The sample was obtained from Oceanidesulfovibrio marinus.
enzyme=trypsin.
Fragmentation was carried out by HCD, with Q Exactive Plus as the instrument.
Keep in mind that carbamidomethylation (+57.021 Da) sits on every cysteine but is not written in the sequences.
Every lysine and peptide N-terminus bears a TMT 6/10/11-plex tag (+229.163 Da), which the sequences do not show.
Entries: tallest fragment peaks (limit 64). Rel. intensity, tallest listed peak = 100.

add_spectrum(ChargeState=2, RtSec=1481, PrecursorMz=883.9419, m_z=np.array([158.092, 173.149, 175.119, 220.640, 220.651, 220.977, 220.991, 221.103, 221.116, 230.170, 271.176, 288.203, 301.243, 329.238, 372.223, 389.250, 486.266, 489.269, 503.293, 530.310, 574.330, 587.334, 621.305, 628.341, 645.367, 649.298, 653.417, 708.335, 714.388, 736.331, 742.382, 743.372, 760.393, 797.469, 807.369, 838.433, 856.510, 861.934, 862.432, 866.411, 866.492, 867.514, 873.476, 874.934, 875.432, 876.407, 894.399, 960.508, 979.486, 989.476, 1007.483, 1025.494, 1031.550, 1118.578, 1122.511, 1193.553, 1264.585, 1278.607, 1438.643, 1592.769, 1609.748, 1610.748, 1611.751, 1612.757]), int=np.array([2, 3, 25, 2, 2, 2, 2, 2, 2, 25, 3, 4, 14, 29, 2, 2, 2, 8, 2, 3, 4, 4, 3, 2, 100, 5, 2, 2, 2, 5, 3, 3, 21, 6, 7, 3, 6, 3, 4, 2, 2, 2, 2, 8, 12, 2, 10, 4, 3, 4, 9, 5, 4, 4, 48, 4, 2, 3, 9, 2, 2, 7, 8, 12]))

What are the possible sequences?
#1 VCCSASIN[+0.9840]AANTIR: 99%

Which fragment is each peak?
y1-NH3+	158.092
y1+	175.119
intact tag	230.170
y2-NH3+	271.176
y2+	288.203
a1+	301.243
b1+	329.238
y3-NH3+	372.223
y3+	389.250
y4-NH3+	486.266
b2+	489.269
y4+	503.293
y5+	574.330
a3+	621.305
y6-NH3+	628.341
y6+	645.367
b3+	649.298
a4+	708.335
b4+	736.331
y7-H2O+	742.382
y7-NH3+	743.372
y7+	760.393
b5+	807.369
a6+	866.411
y8+	873.476
prec-H2O++	874.934
prec-NH3++	875.432
b6+	894.399
y9+	960.508
a7+	979.486
b7-H2O+	989.476
b7+	1007.483
y10+	1031.550
y11+	1118.578
b8+	1122.511
b9+	1193.553
b10+	1264.585
y12+	1278.607
y13+	1438.643
b13+	1592.769

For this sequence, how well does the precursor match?
We calculate m/z 883.9400, so the error is +2.2 ppm.

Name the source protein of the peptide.
CoB--CoM heterodisulfide reductase iron-sulfur subunit A family protein (E8L03_01880, A0ABX6NAY8), residues 377 to 390; number of other genes with the same peptide: 3.